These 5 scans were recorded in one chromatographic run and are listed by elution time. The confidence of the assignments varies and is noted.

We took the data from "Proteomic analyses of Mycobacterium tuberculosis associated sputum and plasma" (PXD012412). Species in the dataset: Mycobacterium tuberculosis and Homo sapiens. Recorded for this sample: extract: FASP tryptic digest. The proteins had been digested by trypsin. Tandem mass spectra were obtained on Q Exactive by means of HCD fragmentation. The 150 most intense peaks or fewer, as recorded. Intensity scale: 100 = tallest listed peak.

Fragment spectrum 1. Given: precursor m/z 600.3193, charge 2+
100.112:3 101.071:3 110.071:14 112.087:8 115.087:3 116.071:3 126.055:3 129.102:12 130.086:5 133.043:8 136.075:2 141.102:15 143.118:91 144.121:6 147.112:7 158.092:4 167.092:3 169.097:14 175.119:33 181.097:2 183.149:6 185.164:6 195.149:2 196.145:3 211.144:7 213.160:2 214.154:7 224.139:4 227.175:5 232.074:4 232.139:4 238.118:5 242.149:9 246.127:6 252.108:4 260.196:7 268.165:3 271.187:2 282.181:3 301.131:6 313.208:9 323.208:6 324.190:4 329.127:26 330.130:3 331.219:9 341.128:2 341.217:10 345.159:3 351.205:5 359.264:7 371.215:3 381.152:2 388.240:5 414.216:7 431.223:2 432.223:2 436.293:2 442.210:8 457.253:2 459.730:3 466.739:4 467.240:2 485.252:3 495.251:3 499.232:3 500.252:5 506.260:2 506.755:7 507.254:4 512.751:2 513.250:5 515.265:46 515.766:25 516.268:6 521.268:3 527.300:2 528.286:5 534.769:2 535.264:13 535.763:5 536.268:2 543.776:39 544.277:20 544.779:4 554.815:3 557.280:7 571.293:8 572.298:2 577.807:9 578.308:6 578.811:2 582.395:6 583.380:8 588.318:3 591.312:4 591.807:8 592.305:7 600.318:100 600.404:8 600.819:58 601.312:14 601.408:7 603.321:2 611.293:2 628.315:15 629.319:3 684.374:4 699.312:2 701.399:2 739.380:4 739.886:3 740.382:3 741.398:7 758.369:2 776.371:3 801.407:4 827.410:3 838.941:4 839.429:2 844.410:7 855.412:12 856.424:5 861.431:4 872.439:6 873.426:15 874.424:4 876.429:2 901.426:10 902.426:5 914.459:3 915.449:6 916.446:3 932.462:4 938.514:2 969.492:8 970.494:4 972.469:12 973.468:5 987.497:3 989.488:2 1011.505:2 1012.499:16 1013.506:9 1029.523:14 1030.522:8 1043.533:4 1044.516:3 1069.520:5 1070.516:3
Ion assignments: no assignments
Interpretation: unassigned

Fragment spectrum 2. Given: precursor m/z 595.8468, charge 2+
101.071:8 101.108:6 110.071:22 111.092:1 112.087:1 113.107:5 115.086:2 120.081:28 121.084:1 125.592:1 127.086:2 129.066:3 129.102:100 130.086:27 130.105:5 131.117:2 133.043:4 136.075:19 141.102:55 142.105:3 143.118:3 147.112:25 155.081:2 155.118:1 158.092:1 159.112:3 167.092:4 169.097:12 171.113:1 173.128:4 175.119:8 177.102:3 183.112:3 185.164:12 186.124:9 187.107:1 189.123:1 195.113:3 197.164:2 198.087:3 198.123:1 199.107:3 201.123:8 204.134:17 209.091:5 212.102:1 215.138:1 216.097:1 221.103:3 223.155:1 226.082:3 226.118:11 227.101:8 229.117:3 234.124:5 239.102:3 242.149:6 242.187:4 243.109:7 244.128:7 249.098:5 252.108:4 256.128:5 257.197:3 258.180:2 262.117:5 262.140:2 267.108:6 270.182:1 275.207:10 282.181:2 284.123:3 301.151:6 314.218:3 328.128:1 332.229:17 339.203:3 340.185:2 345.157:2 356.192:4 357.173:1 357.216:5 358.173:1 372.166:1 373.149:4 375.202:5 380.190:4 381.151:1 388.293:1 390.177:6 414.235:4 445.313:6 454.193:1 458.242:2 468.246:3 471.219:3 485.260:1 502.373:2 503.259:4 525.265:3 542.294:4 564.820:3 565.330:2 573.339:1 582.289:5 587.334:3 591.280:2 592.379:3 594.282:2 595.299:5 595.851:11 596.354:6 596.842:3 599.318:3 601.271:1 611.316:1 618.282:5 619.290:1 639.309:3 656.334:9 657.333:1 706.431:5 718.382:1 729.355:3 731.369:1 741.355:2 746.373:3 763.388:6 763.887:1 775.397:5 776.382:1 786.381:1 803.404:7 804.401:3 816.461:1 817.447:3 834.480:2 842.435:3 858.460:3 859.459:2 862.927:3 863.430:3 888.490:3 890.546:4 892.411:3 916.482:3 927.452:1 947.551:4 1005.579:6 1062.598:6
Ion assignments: 147.11 = y1 +K; 332.23 = y2 +K(cam); 445.31 = y3 +L; 592.38 = y4 +F; 706.43 = y5 +N; 834.48 = y6 +Q; 947.55 = y7 +L; 1062.60 = y8 +D; 244.13 = b2 +KD; 357.22 = b3 +L; 599.32 = b5 +QN; 746.37 = b6 +F; 129.10 = y1-H2O; 130.09 = y1-NH3; 314.22 = y2-H2O; 817.45 = y6-NH3; 226.12 = b2-H2O; 227.10 = b2-NH3; 339.20 = b3-H2O; 340.19 = b3-NH3; 468.25 = b4-NH3; 582.29 = b5-NH3; 729.36 = b6-NH3; 842.44 = b7-NH3; 101.11 = a1; 718.38 = a6; 587.33 = precursor-NH3(2+); 595.85 = precursor(2+); 356.19 = LQN internal; 357.17 = DLQ internal; 375.20 = NFL internal; 390.18 = QNF internal; 471.22 = DLQN internal; 503.26 = LQNF internal; 101.07 = imm. Q; 120.08 = imm. F; 121.08 = imm. F iso1; 130.11 = y1-H2O iso1; 596.35 = precursor(2+) iso1
Interpretation: KDLQNFLK(cam)K
Assignment confidence: 0.65
Close rivals: -

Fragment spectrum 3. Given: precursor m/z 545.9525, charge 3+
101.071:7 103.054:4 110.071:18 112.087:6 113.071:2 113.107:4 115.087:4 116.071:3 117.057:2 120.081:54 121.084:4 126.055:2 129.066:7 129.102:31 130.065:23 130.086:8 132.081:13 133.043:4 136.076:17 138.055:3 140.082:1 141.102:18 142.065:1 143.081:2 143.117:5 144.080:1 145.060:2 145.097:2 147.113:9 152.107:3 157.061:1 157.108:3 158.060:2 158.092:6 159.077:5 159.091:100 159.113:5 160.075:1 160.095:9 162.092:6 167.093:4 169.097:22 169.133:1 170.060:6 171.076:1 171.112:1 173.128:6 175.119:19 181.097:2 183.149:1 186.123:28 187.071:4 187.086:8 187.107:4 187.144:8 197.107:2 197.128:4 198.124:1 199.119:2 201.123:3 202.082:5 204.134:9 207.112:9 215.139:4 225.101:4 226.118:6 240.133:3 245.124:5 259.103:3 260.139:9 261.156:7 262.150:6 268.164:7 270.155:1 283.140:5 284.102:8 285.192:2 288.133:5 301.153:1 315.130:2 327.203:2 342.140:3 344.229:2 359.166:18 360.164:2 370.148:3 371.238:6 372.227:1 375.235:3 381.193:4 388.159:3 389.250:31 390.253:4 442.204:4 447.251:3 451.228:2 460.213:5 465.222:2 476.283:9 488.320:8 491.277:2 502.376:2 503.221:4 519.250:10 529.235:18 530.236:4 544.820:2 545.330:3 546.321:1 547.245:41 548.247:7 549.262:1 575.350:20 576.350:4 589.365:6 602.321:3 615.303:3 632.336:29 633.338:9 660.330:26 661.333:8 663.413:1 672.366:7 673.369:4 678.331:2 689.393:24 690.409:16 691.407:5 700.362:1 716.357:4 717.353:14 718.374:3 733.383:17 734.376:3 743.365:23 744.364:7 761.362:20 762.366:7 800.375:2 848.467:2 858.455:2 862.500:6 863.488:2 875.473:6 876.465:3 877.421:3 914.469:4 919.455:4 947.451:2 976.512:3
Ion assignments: 147.11 = y1 +K; 204.13 = y2 +G; 389.25 = y3 +K(cam); 488.32 = y4 +V; 575.35 = y5 +S; 689.39 = y6 +N; 875.47 = y7 +W; 976.51 = y8 +T; 359.17 = b3 +RSD; 460.21 = b4 +T; 660.33 = b6 +SL; 381.19 = b7(2+) +T; 947.45 = b8 +W; 129.10 = y1-H2O; 130.09 = y1-NH3; 186.12 = y2-H2O; 187.11 = y2-NH3; 371.24 = y3-H2O; 372.23 = y3-NH3; 672.37 = y6-NH3; 342.14 = b3-NH3; 442.20 = b4-H2O; 529.24 = b5-H2O; 743.37 = b7-H2O; 465.22 = b8-H2O(2+); 615.30 = b11-H2O(2+); 632.34 = a6; 919.46 = a8; 283.14 = NSV-H2O internal; 301.15 = NSV internal; 370.15 = WNS-H2O internal; 388.16 = WNS internal; 112.09 = imm. R-NH3; 159.09 = imm. W; 160.10 = imm. W iso1; 390.25 = y3 iso1; 530.24 = b5-H2O iso1; 576.35 = y5 iso1; 633.34 = a6 iso1; 661.33 = b6 iso1; 673.37 = y6-NH3 iso1; 744.36 = b7-H2O iso1
Interpretation: RSDTSLTWNSVK(cam)GK
Assignment confidence: 0.75
Close rivals: -

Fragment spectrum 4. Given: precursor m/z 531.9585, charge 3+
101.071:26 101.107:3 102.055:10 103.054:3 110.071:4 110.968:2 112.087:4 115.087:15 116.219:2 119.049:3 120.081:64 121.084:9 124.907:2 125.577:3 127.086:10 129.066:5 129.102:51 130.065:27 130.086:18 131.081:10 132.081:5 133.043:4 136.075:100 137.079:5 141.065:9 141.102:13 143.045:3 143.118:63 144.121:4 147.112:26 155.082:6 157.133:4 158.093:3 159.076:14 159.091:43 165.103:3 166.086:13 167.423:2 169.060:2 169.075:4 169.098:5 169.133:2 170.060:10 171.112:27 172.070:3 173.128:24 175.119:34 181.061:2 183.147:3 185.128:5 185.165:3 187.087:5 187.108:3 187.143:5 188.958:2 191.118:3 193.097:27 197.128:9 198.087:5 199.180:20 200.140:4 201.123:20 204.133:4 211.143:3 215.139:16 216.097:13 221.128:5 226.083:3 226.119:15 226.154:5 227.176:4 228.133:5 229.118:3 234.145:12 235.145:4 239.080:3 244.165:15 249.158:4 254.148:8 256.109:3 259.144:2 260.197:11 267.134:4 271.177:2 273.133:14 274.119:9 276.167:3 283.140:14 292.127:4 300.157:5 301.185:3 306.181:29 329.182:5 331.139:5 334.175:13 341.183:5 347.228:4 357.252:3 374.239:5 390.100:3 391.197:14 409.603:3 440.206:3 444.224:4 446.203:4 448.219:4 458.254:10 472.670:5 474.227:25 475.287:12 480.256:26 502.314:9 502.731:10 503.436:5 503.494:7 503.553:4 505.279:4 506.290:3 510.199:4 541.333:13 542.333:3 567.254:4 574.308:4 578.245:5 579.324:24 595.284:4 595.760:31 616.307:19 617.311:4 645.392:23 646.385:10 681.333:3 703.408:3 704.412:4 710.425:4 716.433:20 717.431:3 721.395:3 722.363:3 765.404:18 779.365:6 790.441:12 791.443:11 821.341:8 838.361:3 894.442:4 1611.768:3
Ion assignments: 147.11 = y1 +K; 260.20 = y2 +L; 374.24 = y3 +N; 475.29 = y4 +T; 645.39 = y6 +GI; 716.43 = y7 +A; 334.18 = b2 +(cam)-YL; 391.20 = b3 +G; 616.31 = b5 +PQ; 779.37 = b6 +Y; 129.10 = y1-H2O; 130.09 = y1-NH3; 193.10 = a1; 306.18 = a2; 228.13 = VAG internal; 283.14 = GPQ internal; 329.18 = ITN internal; 446.20 = GPQY internal; 101.07 = imm. Q; 101.11 = imm. K; 136.08 = imm. Y; 137.08 = imm. Y iso1; 617.31 = b5 iso1; 717.43 = y7 iso1
Interpretation: (cam)-YLGPQYVAGITNLK
Assignment confidence: 0.75
Close rivals: -

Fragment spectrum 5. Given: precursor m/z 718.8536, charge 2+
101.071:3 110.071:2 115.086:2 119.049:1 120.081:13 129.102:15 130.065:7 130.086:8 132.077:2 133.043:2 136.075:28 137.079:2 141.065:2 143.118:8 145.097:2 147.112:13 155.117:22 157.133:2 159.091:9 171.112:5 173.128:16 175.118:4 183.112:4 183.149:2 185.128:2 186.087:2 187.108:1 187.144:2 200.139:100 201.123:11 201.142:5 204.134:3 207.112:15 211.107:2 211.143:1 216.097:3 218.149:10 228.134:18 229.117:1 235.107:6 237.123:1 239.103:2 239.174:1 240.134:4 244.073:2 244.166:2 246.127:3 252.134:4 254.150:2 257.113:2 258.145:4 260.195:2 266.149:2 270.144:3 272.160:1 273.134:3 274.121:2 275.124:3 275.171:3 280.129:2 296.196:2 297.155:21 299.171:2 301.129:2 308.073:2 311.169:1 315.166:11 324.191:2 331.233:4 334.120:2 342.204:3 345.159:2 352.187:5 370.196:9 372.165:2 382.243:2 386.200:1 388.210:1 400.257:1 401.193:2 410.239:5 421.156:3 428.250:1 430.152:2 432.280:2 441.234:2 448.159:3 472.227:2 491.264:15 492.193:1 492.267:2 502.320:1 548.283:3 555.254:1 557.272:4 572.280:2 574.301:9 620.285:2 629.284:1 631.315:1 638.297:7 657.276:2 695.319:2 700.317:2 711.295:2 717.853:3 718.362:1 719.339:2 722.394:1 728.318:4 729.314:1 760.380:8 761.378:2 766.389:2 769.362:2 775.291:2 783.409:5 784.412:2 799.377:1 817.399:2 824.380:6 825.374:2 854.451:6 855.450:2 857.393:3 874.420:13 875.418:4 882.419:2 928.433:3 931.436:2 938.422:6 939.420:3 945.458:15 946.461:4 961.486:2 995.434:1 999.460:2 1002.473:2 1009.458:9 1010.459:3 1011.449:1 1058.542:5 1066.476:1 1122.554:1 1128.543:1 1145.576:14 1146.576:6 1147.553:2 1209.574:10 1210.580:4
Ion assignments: 147.11 = y1 +K; 218.15 = y2 +A; 331.23 = y3 +L; 491.26 = y4 +C(cam); 638.30 = y5 +M(ox); 824.38 = y6 +W; 938.42 = y7 +N; 1009.46 = y8 +A; 1209.57 = y10 +SL; 228.13 = b2 +(cam)-GI; 315.17 = b3 +S; 428.25 = b4 +L; 129.10 = y1-H2O; 130.09 = y1-NH3; 201.12 = y2-NH3; 574.30 = y5-CH4SO; 760.38 = y6-CH4SO; 874.42 = y7-CH4SO; 945.46 = y8-CH4SO; 1058.54 = y9-CH4SO; 1145.58 = y10-CH4SO; 297.16 = b3-H2O; 410.24 = b4-H2O; 928.43 = b8-H2O; 200.14 = a2; 400.26 = a4; 157.13 = LA-CO internal; 185.13 = LA internal; 186.09 = AN internal; 246.13 = C(cam)L-CO internal; 254.15 = SLA-H2O internal; 272.16 = SLA internal; 273.13 = NW-CO internal; 274.12 = C(cam)L internal; 299.17 = LAN internal; 301.13 = NW internal; 308.07 = M(ox)C(cam) internal; 334.12 = WM(ox) internal; 345.16 = C(cam)LA internal; 372.17 = ANW internal; 386.20 = SLAN internal; 421.16 = M(ox)C(cam)L internal; 492.19 = M(ox)C(cam)LA internal; 133.04 = imm. C(cam); 159.09 = imm. W; 201.14 = a2 iso1; 492.27 = y4 iso1; 761.38 = y6-CH4SO iso1; 875.42 = y7-CH4SO iso1; 939.42 = y7 iso1; 946.46 = y8-CH4SO iso1; 1010.46 = y8 iso1; 1146.58 = y10-CH4SO iso1; 1210.58 = y10 iso1
Interpretation: (cam)-GISLANWM(ox)C(cam)LAK
Assignment confidence: 0.70
Close rivals: -